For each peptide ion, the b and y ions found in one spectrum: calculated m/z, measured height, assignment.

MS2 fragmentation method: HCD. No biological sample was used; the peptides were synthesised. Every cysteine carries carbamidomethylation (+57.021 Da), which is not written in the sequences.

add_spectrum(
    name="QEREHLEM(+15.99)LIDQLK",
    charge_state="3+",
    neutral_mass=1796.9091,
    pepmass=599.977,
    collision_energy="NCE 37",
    peak_list=[(147.11, 45, "y1"), (258.11, 1, "b2"), (260.20, 24, "y2"), (340.66, 46, "b5^2+"), (388.26, 13, "y3"), (397.20, 26, "b6^2+"), (414.21, 6, "b3"), (461.72, 51, "b7^2+"), (503.28, 23, "y4"), (535.24, 81, "b8^2+"), (543.25, 21, "b4"), (591.78, 34, "b9^2+"), (616.37, 33, "y5"), (648.32, 6, "b10^2+"), (680.31, 100, "b5"), (705.84, 20, "b11^2+"), (729.45, 17, "y6"), (793.40, 17, "b6"), (835.43, 2, "y13^2+"), (876.49, 9, "y7"), (922.44, 14, "b7"), (1005.53, 11, "y8"), (1069.47, 2, "b8")]
)

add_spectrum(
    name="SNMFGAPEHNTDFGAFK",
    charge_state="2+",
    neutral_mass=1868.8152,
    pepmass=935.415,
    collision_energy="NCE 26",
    peak_list=[(147.11, 8, "y1"), (202.08, 30, "b2"), (294.18, 14, "y2"), (333.12, 26, "b3"), (422.24, 10, "y4"), (537.21, 6, "b5"), (569.31, 20, "y5"), (608.25, 10, "b6"), (631.79, 28, "y11^2+"), (667.31, 11, "y12^2+"), (684.34, 6, "y6"), (695.82, 17, "y13^2+"), (769.36, 25, "y14^2+"), (834.35, 5, "b8"), (834.88, 20, "y15^2+"), (899.43, 11, "y8"), (971.40, 5, "b9"), (1036.48, 13, "y9"), (1085.45, 5, "b10"), (1165.53, 5, "y10"), (1262.58, 100, "y11"), (1301.52, 15, "b12"), (1333.62, 9, "y12"), (1390.64, 28, "y13"), (1505.61, 5, "b14"), (1537.71, 8, "y14"), (1576.65, 9, "b15")]
)

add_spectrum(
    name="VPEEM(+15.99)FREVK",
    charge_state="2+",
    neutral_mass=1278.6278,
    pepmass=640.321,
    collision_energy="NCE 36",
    peak_list=[(147.11, 22, "y1"), (197.13, 13, "b2"), (246.18, 18, "y2"), (326.17, 6, "b3"), (375.22, 1, "y3"), (455.21, 2, "b4"), (477.74, 6, "y7^2+"), (517.73, 11, "b8^2+"), (531.32, 5, "y4"), (542.26, 6, "y8^2+"), (590.79, 100, "y9^2+"), (678.39, 13, "y5"), (825.43, 11, "y6"), (954.47, 26, "y7"), (1034.46, 11, "b8"), (1083.51, 27, "y8"), (1180.57, 12, "y9")]
)